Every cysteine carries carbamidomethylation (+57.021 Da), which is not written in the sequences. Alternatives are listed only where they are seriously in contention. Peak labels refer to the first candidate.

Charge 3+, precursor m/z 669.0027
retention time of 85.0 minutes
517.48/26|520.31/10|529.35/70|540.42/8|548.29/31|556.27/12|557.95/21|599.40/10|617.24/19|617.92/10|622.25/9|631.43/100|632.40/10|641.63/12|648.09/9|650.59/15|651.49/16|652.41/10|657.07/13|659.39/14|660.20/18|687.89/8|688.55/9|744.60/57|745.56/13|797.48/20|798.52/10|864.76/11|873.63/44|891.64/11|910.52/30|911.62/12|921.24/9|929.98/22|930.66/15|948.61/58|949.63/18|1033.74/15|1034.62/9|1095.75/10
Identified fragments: 517.48 -> y5 | 631.43 -> y6 +N | 744.60 -> y7 +I | 891.64 -> y8 +F | 948.61 -> y9 +G | 1095.75 -> y10 +M[Oxidation] | 548.29 -> y10^2 | 797.48 -> b6 | 910.52 -> b7 +L | 529.35 -> b8^2 +M[Oxidation] | 557.95 -> b9^2 +G | 687.89 -> b11^2 +FI | 873.63 -> b15^2 | 929.98 -> b16^2 +L | 520.31 -> b8-18^2 | 632.40 -> y6 13C | 745.56 -> y7 13C | 798.52 -> b6 13C | 911.62 -> b7 13C | 949.63 -> y9 13C
First choice: HFFSDYLM[Oxidation]GFINSGILK (0.99)
Molecular formula: C95H137N21O25S
Calculated mass: 2003.9815 Da
Precursor error: +2.4 ppm
Matched intensity: 70%
Cleavages seen: 9 of 16
Protein match: Lymphocyte antigen 6H (Ly6h, Q9WUC3)
Observed mass: 2003.986 Da

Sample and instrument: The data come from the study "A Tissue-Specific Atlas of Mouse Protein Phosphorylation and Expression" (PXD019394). Sampled organism(s): Mus musculus. Sample details: run type: fraction series; material: brain; extract: whole proteome, in-gel tryptic digest; fraction: 11. The proteins underwent trypsin digestion. Fragmentation by CID; spectra measured on LTQ Orbitrap. Fragments were measured at unit resolution, so match them within 0.5 m/z.